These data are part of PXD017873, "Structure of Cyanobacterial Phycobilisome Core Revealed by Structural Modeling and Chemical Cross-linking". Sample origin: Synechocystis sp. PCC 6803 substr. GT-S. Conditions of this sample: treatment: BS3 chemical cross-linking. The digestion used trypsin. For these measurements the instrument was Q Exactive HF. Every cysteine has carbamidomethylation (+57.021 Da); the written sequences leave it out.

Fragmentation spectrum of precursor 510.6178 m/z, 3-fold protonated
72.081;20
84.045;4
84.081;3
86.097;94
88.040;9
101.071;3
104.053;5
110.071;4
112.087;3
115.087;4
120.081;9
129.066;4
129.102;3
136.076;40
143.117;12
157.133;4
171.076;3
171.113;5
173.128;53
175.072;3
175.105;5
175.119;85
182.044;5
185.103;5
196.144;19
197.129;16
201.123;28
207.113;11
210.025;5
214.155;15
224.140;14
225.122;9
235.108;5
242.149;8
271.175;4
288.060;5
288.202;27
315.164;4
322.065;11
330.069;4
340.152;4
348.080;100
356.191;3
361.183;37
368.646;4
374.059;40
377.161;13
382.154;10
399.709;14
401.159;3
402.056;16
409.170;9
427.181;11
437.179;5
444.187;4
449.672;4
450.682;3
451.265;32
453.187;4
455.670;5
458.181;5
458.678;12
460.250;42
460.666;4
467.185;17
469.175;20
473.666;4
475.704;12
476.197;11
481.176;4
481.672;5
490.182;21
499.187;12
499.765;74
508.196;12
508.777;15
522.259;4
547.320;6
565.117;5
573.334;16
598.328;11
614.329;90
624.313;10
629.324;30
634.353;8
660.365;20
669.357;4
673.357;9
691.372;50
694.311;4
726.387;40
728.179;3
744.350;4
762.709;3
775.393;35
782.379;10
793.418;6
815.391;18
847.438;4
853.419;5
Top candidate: ARGEIAAGIGSGTTIR
Confidence: 0.99
Alternatives: -
Chemical formula: C63H112N22O22
Theoretical neutral mass: 1528.8322 Da
Precursor mass error: -0.4 ppm
Matched intensity: 29%
Backbone bonds with an ion: 8 of 15
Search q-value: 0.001
Source protein: Glucose-1-phosphate adenylyltransferase (glgC, P52415)
Species: Synechocystis sp.
Measured neutral mass: 1528.832 Da
Order not shown by the fragments: A1-A6, G12-T14
Labelled peaks:
* 175.119 = y1
* 288.202 = y2
* 547.320 = y5
* 634.353 = y6
* 691.372 = y7
* 598.328 = b6
* 669.357 = b7
* 726.387 = b8
* 271.175 = y2-17
* 673.357 = y7-18
* 614.329 = y13-18^2+
* 242.149 = int(AGI)
* 315.164 = int(GIGS)
* 84.045 = imm(E-18)
* 86.097 = imm(L/I)
* 112.087 = imm(R-17)